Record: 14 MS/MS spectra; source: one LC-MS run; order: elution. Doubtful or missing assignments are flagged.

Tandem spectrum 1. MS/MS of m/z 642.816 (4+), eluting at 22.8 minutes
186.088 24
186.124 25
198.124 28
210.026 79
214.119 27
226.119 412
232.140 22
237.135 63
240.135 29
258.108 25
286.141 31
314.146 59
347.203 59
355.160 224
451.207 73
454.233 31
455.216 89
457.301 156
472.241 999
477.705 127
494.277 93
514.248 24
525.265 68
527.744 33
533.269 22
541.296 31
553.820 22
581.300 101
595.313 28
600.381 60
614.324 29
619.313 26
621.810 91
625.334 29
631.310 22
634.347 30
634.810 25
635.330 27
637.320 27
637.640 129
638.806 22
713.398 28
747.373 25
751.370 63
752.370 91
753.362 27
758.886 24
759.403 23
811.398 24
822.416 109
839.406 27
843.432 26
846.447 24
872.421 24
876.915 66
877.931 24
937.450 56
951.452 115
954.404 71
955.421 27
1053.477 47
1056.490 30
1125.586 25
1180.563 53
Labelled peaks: 347.20 [y3 +ATR] | 494.28 [y4 +F] | 581.30 [y5 +S] | 752.37 [y7 +GN] | 937.45 [y9 +AN] | 1180.56 [y11 +KD] | 314.15 [b2 +[+27.9949]-ER] | 451.21 [b3 +H] | 954.40 [b8] | 477.71 [b8^2] | 1053.48 [b9 +V] | 758.89 [b13^2] | 631.31 [y12-18^2]
Best hit: [+27.9949]-ERHPGSFDVVHVKDANGNSFATR
P(correct): 75%

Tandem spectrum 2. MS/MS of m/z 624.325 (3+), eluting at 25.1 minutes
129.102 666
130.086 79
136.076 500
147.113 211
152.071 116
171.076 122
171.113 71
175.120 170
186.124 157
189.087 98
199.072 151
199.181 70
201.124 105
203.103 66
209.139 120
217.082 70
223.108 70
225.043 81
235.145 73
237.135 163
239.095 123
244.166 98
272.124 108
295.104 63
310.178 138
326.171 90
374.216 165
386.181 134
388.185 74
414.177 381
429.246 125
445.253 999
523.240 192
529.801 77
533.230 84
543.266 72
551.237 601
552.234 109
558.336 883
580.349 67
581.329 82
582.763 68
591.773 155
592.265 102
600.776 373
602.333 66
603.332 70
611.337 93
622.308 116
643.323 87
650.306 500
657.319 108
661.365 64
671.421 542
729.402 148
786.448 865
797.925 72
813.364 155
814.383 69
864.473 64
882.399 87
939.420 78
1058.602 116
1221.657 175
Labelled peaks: 175.12 [y1 +R] | 374.22 [y3 +QA] | 445.25 [y4 +A] | 558.34 [y5 +I] | 671.42 [y6 +L] | 786.45 [y7 +D] | 1058.60 [y10 +SGK] | 529.80 [y10^2] | 1221.66 [y11 +Y] | 611.34 [y11^2] | 729.40 [y13^2 +HV] | 797.93 [y14^2 +H] | 414.18 [b3 +[+27.9949]-TFH] | 551.24 [b4 +H] | 650.31 [b5 +V] | 813.36 [b6 +Y] | 543.27 [b9^2 +SGK] | 600.78 [b10^2 +D] | 657.32 [b11^2 +L] | 602.33 [y11-18^2] | 533.23 [b4-18] | 882.40 [b7-18] | 939.42 [b8-18] | 591.77 [b10-18^2] | 592.27 [b10-17^2] | 386.18 [a3] | 523.24 [a4] | 622.31 [a5] | 186.12 [int. GK] | 209.14 [int. HV-28] | 237.14 [int. HV] | 388.19 [int. SGKD] | 136.08 [Imm-Y]
Best hit: [+27.9949]-TFHHVYSGKDLIAQAR
P(correct): 85%
Chemical formula: C84H127N25O24
Matched intensity: 71%
Cleavages seen: 11 of 15
From protein: Nucleolar RNA helicase 2 (Ddx21, Q9JIK5)

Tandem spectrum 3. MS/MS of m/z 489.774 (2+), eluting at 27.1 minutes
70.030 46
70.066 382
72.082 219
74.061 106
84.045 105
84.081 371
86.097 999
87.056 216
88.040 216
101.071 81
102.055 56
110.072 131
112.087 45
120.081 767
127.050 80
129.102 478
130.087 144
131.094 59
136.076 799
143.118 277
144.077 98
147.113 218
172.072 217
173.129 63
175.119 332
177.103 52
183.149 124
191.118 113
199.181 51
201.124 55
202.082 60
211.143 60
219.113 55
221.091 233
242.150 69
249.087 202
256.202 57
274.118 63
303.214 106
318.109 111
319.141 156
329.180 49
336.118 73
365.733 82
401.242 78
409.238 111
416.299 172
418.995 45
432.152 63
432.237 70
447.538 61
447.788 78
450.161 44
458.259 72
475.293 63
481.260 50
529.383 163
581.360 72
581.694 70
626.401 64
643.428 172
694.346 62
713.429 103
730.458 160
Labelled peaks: 175.12 [y1 +R] | 303.21 [y2 +K] | 416.30 [y3 +L] | 529.38 [y4 +L] | 643.43 [y5 +N] | 730.46 [y6 +S] | 365.73 [y6^2] | 249.09 [b2 +[+27.9949]-GY] | 336.12 [b3 +S] | 450.16 [b4 +N] | 626.40 [y5-17] | 713.43 [y6-17] | 318.11 [b3-18] | 432.15 [b4-18] | 221.09 [a2] | 481.26 [precursor-17^2] | 84.08 [Imm-K-17] | 86.10 [Imm-L/I] | 87.06 [Imm-N] | 112.09 [Imm-R-17] | 136.08 [Imm-Y]
Best hit: [+27.9949]-GYSNLLKR
P(correct): 85%
Chemical formula: C43H71N13O13
Matched intensity: 45%
Cleavages seen: 6 of 7
From protein: Probable ATP-dependent RNA helicase DDX5 (Ddx5, Q61656)

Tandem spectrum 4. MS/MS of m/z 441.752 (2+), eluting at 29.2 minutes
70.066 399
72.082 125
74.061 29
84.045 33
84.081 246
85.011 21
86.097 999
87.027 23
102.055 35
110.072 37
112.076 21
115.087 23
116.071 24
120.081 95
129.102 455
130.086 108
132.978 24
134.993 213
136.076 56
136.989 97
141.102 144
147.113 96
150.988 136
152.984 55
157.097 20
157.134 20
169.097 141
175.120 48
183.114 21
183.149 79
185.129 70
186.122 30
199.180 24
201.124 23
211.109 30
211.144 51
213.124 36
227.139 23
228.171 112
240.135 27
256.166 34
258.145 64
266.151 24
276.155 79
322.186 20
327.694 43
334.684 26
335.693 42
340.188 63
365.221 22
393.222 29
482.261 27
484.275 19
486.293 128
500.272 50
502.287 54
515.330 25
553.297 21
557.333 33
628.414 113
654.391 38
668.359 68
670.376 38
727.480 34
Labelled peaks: 147.11 [y1 +K] | 276.16 [y2 +E] | 486.29 [y4 +PI] | 670.38 [y6 +PS] | 335.69 [y6^2] | 213.12 [b2 +[+27.9949]-AL] | 129.10 [y1-18] | 130.09 [y1-17] | 258.15 [y2-18] | 185.13 [a2] | 340.19 [int. PIE] | 70.07 [Imm-P] | 84.05 [Imm-E-18] | 84.08 [Imm-K-17] | 86.10 [Imm-L/I] | 102.06 [Imm-E]
Best hit: [+27.9949]-ALPSPIEK
P(correct): 45%

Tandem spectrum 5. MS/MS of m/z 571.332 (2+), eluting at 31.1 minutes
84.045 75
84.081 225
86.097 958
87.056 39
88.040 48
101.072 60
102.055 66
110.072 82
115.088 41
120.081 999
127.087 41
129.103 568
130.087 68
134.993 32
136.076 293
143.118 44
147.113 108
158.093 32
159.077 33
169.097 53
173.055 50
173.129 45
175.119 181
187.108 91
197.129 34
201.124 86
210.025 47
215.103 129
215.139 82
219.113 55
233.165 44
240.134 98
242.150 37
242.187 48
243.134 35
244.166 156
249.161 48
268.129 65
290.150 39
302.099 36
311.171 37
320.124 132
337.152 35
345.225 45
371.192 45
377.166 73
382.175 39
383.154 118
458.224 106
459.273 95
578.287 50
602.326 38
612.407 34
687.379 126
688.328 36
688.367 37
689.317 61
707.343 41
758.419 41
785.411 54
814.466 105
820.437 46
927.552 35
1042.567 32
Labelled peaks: 147.11 [y1 +K] | 244.17 [y2 +P] | 612.41 [y5 +VK[+27.9949]I] | 814.47 [y7 +SD] | 927.55 [y8 +I] | 215.10 [b2 +VD] | 785.41 [b7] | 129.10 [y1-18] | 130.09 [y1-17] | 187.11 [a2] | 371.19 [int. DVK[+27.9949]] | 458.22 [int. SDVK[+27.9949]] | 84.08 [Imm-K-17] | 86.10 [Imm-L/I] | 88.04 [Imm-D]
Best hit: VDISDVK[+27.9949]IPK
P(correct): 75%

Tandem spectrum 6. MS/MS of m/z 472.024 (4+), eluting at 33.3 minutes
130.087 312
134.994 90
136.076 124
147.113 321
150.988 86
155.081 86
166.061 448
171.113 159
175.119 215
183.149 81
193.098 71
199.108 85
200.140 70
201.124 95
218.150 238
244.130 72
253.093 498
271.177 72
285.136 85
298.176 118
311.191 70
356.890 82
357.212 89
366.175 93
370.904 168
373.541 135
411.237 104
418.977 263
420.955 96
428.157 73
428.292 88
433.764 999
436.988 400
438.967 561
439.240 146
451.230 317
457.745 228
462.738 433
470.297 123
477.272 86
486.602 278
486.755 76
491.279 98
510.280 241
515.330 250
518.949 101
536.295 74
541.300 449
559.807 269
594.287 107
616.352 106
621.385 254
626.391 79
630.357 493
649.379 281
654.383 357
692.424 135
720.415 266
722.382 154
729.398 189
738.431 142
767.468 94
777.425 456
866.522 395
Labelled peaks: 147.11 [y1 +K] | 218.15 [y2 +A] | 428.29 [y4 +PL] | 866.52 [y9] | 433.76 [y9^2] | 491.28 [y10^2 +D] | 559.81 [y11^2 +H] | 373.54 [y11^3] | 616.35 [y12^2 +I] | 411.24 [y12^3] | 199.11 [b2 +[+27.9949]-GI] | 298.18 [b3 +V] | 541.30 [b5 +KD] | 654.38 [b6 +I] | 767.47 [b7 +I] | 510.28 [b9^2 +HD] | 729.40 [b14^2] | 486.60 [b14^3] | 518.95 [b15^3 +P] | 130.09 [y1-17] | 200.14 [y2-18] | 201.12 [y2-17] | 171.11 [a2] | 626.39 [a6] | 357.21 [int. KDI] | 366.18 [int. IHD] | 439.24 [int. PGRGA] | 470.30 [int. KDII] | 536.30 [int. PGRGAP]
Best hit: [+27.9949]-GIVKDIIHDPGRGAPLAK
P(correct): 75%

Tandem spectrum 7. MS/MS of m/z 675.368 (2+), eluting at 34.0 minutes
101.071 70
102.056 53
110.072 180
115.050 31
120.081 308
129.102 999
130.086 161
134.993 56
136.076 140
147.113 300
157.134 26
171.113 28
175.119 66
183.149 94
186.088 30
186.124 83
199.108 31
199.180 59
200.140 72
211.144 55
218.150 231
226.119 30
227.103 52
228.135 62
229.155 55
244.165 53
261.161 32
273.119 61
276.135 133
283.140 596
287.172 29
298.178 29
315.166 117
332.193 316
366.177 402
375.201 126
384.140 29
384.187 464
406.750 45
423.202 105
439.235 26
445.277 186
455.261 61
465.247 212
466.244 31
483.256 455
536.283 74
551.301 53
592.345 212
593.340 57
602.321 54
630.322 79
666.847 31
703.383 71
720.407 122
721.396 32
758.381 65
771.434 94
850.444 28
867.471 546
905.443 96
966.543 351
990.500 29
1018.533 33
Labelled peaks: 147.11 [y1 +K] | 218.15 [y2 +A] | 332.19 [y3 +N] | 445.28 [y4 +L] | 592.35 [y5 +F] | 720.41 [y6 +Q] | 867.47 [y7 +F] | 966.54 [y8 +V] | 384.19 [b4] | 483.26 [b5 +V] | 630.32 [b6 +F] | 758.38 [b7 +Q] | 905.44 [b8 +F] | 1018.53 [b9 +L] | 129.10 [y1-18] | 130.09 [y1-17] | 200.14 [y2-18] | 315.17 [y3-17] | 703.38 [y6-17] | 850.44 [y7-17] | 366.18 [b4-18] | 465.25 [b5-18] | 455.26 [a5] | 666.85 [precursor-17^2] | 186.09 [int. NA] | 186.12 [int. GK] | 228.14 [int. LN] | 261.16 [int. FL] | 276.14 [int. FQ] | 283.14 [int. D[-18.0106]GK] | 375.20 [int. VFQ] | 423.20 [int. FQF] | 536.28 [int. FQFL] | 101.07 [Imm-Q] | 120.08 [Imm-F]
Best hit: TD[-18.0106]GKVFQFLNAK
P(correct): 70%
Not ruled out: T[-18.0106]DGKVFQFLNAK 15%
From protein: Large ribosomal subunit protein eL24 (Rpl24, Q8BP67)

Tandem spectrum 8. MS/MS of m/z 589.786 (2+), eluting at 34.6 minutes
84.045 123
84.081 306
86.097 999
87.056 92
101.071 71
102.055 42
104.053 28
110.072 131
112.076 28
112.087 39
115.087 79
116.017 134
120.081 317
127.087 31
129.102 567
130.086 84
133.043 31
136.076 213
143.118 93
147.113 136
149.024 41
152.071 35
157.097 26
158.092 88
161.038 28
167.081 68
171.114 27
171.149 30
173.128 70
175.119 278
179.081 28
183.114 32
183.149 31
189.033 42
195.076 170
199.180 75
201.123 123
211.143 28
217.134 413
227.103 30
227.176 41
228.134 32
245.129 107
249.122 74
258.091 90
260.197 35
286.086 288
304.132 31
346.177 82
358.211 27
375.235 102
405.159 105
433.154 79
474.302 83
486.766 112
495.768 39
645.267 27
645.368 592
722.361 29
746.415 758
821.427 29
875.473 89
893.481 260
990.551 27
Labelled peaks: 175.12 [y1 +R] | 375.24 [y3 +SI] | 474.30 [y4 +V] | 645.37 [y6 +GN] | 746.42 [y7 +T] | 893.48 [y8 +F] | 495.77 [y9^2 +P] | 189.03 [b1 +[+27.9949]-C[+57.0215]] | 286.09 [b2 +P] | 433.15 [b3 +F] | 158.09 [y1-17] | 358.21 [y3-17] | 875.47 [y8-18] | 486.77 [y9-18^2] | 161.04 [a1] | 258.09 [a2] | 405.16 [a3] | 173.13 [int. SI-28] | 183.11 [int. SI-18] | 201.12 [int. SI] | 217.13 [int. PF-28] | 245.13 [int. PF] | 249.12 [int. FT] | 346.18 [int. PFT] | 86.10 [Imm-L/I] | 87.06 [Imm-N] | 112.09 [Imm-R-17] | 120.08 [Imm-F] | 133.04 [Imm-C(cam)]
Best hit: [+27.9949]-C[+57.0215]PFTGNVSIR
P(correct): 90%
Chemical formula: C50H79N15O16S
Matched intensity: 65%
Cleavages seen: 7 of 9

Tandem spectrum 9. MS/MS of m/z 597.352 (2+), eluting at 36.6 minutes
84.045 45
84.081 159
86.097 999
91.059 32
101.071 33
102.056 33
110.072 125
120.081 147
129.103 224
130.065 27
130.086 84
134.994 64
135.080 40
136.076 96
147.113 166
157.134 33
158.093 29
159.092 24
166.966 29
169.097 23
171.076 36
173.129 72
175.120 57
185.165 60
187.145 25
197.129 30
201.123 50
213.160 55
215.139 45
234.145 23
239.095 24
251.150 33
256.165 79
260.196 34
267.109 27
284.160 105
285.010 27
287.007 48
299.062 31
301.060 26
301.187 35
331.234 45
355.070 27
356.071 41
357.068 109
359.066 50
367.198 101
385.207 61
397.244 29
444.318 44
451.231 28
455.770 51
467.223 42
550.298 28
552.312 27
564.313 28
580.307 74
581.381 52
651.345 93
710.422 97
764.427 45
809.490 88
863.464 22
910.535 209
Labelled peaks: 147.11 [y1 +K] | 260.20 [y2 +I] | 331.23 [y3 +A] | 444.32 [y4 +L] | 581.38 [y5 +H] | 710.42 [y6 +E] | 809.49 [y7 +V] | 910.54 [y8 +T] | 455.77 [y8^2] | 171.08 [b2 +[+27.9949]-AA] | 284.16 [b3 +I] | 385.21 [b4 +T] | 863.46 [b8] | 129.10 [y1-18] | 130.09 [y1-17] | 367.20 [b4-18] | 256.17 [a3] | 173.13 [int. TV-28] | 187.15 [int. IT-28] | 197.13 [int. IT-18] | 201.12 [int. TV] | 215.14 [int. IT] | 251.15 [int. HL] | 267.11 [int. EH] | 451.23 [int. EHLA] | 467.22 [int. TVEH] | 84.05 [Imm-E-18] | 84.08 [Imm-K-17] | 86.10 [Imm-L/I] | 102.06 [Imm-E] | 110.07 [Imm-H]
Best hit: [+27.9949]-AAITVEHLAIK
P(correct): 85%
Chemical formula: C54H92N14O16
Matched intensity: 68%
Cleavages seen: 9 of 10
From protein: Nucleolar RNA helicase 2 (Ddx21, Q9JIK5)

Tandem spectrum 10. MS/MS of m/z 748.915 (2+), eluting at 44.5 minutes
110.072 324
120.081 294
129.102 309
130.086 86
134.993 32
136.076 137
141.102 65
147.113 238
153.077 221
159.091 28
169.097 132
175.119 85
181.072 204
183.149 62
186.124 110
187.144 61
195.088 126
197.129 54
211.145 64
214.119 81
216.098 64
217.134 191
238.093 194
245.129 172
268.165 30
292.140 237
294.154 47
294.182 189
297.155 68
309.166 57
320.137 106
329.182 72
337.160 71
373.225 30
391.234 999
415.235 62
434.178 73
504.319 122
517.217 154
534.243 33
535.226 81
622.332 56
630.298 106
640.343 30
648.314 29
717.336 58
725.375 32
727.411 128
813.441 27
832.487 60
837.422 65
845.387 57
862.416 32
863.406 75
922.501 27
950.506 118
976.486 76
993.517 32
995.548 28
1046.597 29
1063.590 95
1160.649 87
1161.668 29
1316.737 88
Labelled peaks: 147.11 [y1 +K] | 294.18 [y2 +F] | 391.23 [y3 +P] | 504.32 [y4 +I] | 832.49 [y7 +SQI] | 181.07 [b1 +[+43.0058]-H] | 238.09 [b2 +G] | 337.16 [b3 +V] | 993.52 [b9] | 129.10 [y1-18] | 130.09 [y1-17] | 373.23 [y3-18] | 434.18 [b4-17] | 534.24 [b5-18] | 535.23 [b5-17] | 648.31 [b6-17] | 862.42 [b8-18] | 863.41 [b8-17] | 976.49 [b9-17] | 153.08 [a1] | 309.17 [a3] | 183.15 [int. IP-28] | 186.12 [int. VN-28] | 211.15 [int. IP] | 214.12 [int. VN] | 216.10 [int. NT] | 217.13 [int. PF-28] | 245.13 [int. PF] | 329.18 [int. NTI] | 110.07 [Imm-H] | 120.08 [Imm-F]
Best hit: [+43.0058]-HGVNTISQIIPFK
P(correct): 90%
Chemical formula: C68H109N19O19
Matched intensity: 65%
Cleavages seen: 8 of 12
From protein: Ribosomal L1 domain-containing protein 1 (Rsl1d1, Q8BVY0)

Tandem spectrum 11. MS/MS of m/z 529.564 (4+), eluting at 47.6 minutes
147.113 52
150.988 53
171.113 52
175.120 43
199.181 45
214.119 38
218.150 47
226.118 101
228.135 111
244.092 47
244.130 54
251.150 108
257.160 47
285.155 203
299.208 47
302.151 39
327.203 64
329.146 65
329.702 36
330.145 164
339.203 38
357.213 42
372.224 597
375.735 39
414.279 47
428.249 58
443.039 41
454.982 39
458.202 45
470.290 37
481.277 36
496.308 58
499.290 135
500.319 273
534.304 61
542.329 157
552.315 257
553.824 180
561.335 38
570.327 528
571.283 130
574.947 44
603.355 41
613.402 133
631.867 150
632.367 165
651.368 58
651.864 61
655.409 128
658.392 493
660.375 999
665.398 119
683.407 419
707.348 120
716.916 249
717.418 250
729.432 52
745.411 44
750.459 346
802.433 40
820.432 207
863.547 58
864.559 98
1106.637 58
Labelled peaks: 147.11 [y1 +K] | 218.15 [y2 +A] | 372.22 [y4 +PG] | 500.32 [y5 +K] | 613.40 [y6 +I] | 750.46 [y7 +H] | 375.74 [y7^2] | 863.55 [y8 +I] | 496.31 [y9^2 +Q] | 1106.64 [y10 +D] | 553.82 [y10^2] | 603.36 [y11^2 +V] | 631.87 [y12^2 +G] | 660.38 [y13^2 +G] | 716.92 [y14^2 +L] | 244.13 [b2 +[+27.9949]-SK] | 357.21 [b3 +L] | 428.25 [b4 +A] | 499.29 [b5 +A] | 570.33 [b6 +A] | 683.41 [b7 +I] | 257.16 [y3-18] | 651.37 [y13-18^2] | 651.86 [y13-17^2] | 226.12 [b2-18] | 339.20 [b3-18] | 481.28 [b5-18] | 552.32 [b6-18] | 665.40 [b7-18] | 542.33 [a6] | 171.11 [int. LG] | 214.12 [int. AAA] | 228.14 [int. LGG] | 244.09 [int. DQ] | 251.15 [int. IH] | 327.20 [int. LAAA] | 329.15 [int. GGVD] | 632.37 [y12^2 isotope] | 717.42 [y14^2 isotope]
Best hit: [+27.9949]-SKLAAAILGGVDQIHIKPGAK
P(correct): 85%
Chemical formula: C95H163N27O27
Matched intensity: 73%
Cleavages seen: 18 of 20
From protein: rRNA 2'-O-methyltransferase fibrillarin (Fbl, P35550)

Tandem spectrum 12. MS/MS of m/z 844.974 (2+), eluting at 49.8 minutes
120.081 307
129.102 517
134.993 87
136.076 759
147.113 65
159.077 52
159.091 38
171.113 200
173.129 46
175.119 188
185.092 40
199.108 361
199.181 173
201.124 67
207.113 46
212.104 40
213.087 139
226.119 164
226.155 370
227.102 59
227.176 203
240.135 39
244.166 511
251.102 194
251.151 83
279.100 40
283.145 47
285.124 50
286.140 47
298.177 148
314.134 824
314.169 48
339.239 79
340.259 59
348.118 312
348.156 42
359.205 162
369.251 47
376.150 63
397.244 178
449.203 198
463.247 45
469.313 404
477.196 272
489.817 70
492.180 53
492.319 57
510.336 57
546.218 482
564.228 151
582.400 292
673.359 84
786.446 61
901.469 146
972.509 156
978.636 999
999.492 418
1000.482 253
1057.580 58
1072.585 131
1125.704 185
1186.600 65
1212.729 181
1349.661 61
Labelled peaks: 147.11 [y1 +K] | 244.17 [y2 +P] | 469.31 [y4 +PK] | 582.40 [y5 +L] | 978.64 [y9] | 489.82 [y9^2] | 1125.70 [y10 +F] | 1212.73 [y11 +S] | 199.11 [b2 +[+27.9949]-GI] | 314.13 [b3 +D] | 477.20 [b4 +Y] | 564.23 [b5 +S] | 129.10 [y1-18] | 226.16 [y2-18] | 546.22 [b5-18] | 171.11 [a2] | 286.14 [a3] | 449.20 [a4] | 173.13 [int. SL-28] | 185.09 [int. PS] | 201.12 [int. SL] | 251.10 [int. YS] | 279.10 [int. DY] | 298.18 [int. PSL] | 339.24 [int. LPK] | 397.24 [int. PSLV] | 120.08 [Imm-F] | 136.08 [Imm-Y]
Best hit: [+27.9949]-GIDYSFPSLVLPKPK
P(correct): 85%
Chemical formula: C81H125N17O22
Matched intensity: 68%
Cleavages seen: 9 of 14
From protein: MKI67 FHA domain-interacting nucleolar phosphoprotein (Nifk, Q91VE6)

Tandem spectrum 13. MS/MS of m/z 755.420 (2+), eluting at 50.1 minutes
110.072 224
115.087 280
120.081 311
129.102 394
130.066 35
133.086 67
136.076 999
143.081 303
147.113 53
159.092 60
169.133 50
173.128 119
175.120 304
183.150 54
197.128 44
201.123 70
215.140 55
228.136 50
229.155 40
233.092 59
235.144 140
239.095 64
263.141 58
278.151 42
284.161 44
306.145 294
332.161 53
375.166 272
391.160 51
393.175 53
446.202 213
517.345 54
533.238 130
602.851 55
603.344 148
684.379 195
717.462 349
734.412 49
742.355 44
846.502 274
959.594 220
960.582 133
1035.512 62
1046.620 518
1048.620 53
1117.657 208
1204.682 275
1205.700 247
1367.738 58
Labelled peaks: 175.12 [y1 +R] | 517.35 [y4 +LTK] | 717.46 [y6 +SL] | 846.50 [y7 +E] | 959.59 [y8 +L] | 1046.62 [y9 +S] | 1117.66 [y10 +A] | 1204.68 [y11 +S] | 602.85 [y11^2] | 1367.74 [y12 +Y] | 684.38 [y12^2] | 143.08 [b1 +[+43.0058]-V] | 306.15 [b2 +Y] | 393.18 [b3 +S] | 375.17 [b3-18] | 446.20 [b4-18] | 533.24 [b5-18] | 115.09 [a1] | 278.15 [a2] | 173.13 [int. SL-28] | 197.13 [int. LT-18] | 201.12 [int. SL] | 215.14 [int. LT] | 136.08 [Imm-Y]
Best hit: [+43.0058]-VYSASLESLLTKR
P(correct): 85%
Chemical formula: C66H112N18O22
Matched intensity: 68%
Cleavages seen: 9 of 12
From protein: Myb-binding protein 1A (Mybbp1a, Q7TPV4)

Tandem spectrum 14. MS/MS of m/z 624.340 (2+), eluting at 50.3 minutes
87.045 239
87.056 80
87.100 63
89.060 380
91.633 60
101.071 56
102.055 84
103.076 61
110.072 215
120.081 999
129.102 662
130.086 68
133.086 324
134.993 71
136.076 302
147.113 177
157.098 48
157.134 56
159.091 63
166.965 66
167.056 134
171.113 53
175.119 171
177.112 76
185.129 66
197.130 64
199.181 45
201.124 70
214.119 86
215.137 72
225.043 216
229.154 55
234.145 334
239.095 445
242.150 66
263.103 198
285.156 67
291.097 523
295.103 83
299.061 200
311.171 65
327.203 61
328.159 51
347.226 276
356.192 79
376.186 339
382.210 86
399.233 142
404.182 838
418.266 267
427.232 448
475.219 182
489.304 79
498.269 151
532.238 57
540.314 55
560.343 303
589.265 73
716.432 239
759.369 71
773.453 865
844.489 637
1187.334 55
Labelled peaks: 147.11 [y1 +K] | 234.15 [y2 +S] | 347.23 [y3 +I] | 418.27 [y4 +A] | 489.30 [y5 +A] | 560.34 [y6 +A] | 716.43 [y8 +GV] | 773.45 [y9 +G] | 844.49 [y10 +A] | 291.10 [b2 +[+27.9949]-DF] | 404.18 [b3 +L] | 475.22 [b4 +A] | 532.24 [b5 +G] | 589.27 [b6 +G] | 759.37 [b8 +VA] | 129.10 [y1-18] | 130.09 [y1-17] | 263.10 [a2] | 376.19 [a3] | 157.10 [int. GV] | 157.13 [int. LA-28] | 171.11 [int. VA] | 185.13 [int. LA] | 201.12 [int. IS] | 214.12 [int. GGV] | 242.15 [int. LAG] | 285.16 [int. AGGV] | 327.20 [int. AAAI] | 120.08 [Imm-F]
Best hit: [+27.9949]-DFLAGGVAAAISK
P(correct): 90%
Chemical formula: C56H90N14O18
Matched intensity: 62%
Cleavages seen: 11 of 12
From protein: ADP/ATP translocase 2 (Slc25a5, P51881)

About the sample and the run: organism=Mus musculus. The study asks how the GPCR Gpr54, activated by kisspeptin-10 (Kp-10), controls Src kinase activity in osteoclasts. Gpr54 was immunoprecipitated from RAW264.7 macrophage lysates with or without 20 minutes of Kp-10 treatment, and co-precipitated proteins, especially phosphatases, were identified by label-free mass spectrometry. Sample details: strain: RAW264.7; material: macrophage cell line whole-cell lysate; time: 20 minutes; extract: anti-Gpr54 immunoprecipitation, on-bead tryptic digest. The proteins were cleaved with trypsin. Instrument used: Q Exactive. Fragmentation used: HCD.